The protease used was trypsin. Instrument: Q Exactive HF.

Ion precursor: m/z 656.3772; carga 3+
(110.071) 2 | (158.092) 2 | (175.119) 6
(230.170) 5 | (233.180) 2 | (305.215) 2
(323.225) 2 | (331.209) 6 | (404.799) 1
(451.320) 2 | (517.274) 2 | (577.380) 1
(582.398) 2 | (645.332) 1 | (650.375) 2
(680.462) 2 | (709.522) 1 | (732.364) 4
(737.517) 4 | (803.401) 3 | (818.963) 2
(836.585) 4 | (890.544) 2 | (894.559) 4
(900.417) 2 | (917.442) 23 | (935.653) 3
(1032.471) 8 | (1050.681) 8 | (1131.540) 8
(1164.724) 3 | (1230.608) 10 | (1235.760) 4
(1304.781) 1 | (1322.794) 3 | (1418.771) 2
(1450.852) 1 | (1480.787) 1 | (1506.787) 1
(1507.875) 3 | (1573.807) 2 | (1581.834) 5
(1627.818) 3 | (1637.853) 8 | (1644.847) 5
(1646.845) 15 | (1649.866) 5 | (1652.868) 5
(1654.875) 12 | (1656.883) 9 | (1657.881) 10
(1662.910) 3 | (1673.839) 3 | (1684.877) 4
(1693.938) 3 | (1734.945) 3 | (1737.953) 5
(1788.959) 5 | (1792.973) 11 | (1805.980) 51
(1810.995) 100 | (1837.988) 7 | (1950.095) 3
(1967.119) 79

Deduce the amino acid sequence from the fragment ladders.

The precursor at m/z 656.3772 with charge 3+ has a neutral mass of 1966.110 Da.

In the y series, reading runs from the C-terminus and begins at water plus a proton (19.018):
y1 175.119: +156.101 = R
y(n) 331.209: +156.090 = possibly R, or G + V (order not shown)
y(n) 517.274: +186.065 = possibly W, or A + D, or E + G (order not shown)
y(n) 645.332: +128.058 = Q
y(n) 732.364: +87.032 = S
y(n) 803.401: +71.037 = A
y(n) 917.442: +114.041 = N
y(n) 1032.471: +115.029 = D
y(n) 1131.540: +99.069 = V
y(n) 1230.608: +99.068 = V
Between the last y ion and the whole peptide (MH+): 736.51 = K(+304.21) with the terminal +304.21

Starting from a proton (1.007), the b series reads from the N-terminus:
b1 737.517: +736.510 = K(+304.21) with the terminal +304.21
b2 836.585: +99.068 = V
b3 935.653: +99.068 = V
b4 1050.681: +115.028 = D
b5 1164.724: +114.043 = N
b6 1235.760: +71.036 = A
b7 1322.794: +87.034 = S
b8 1450.852: +128.058 = Q
b9 1507.875: +57.023 = G
b(n) 1693.938: +186.063 = possibly W, or A + D, or E + G (order not shown)
Last b ion to whole peptide (MH+, less water): 255.17 = possibly R + V (order not shown)

From b 1507.875, y 331.209 and the neutral mass: 129.04 = E
From b 1693.938, y 331.209 and the neutral mass: 57.02 = G
From b 1693.938, y 175.119 and the neutral mass: 99.07 = V

The matched sequence, (tmtpro)-K(tmtpro)VVDNASQGEGVR, has a theoretical mass of 1966.109 Da.

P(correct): 99%
Fragment matches: prec 1967.119, y9 917.442, y12 1230.608, b4 1050.681, y11 1131.540, y10 1032.471, y1 175.119, y3 331.209, b6 1235.760, y7 732.364, b2 836.585, b1 737.517, b5 1164.724, b3 935.653, y8 803.401, b11 1693.938, b9 1507.875, b7 1322.794, cleaved tag 305.215, y9-NH3 900.417, y5 517.274, b10^2+ 818.963, prec-H2O^3+ 650.375, y1-NH3 158.092, b7-H2O 1304.781, b8 1450.852, y6 645.332, a1 709.522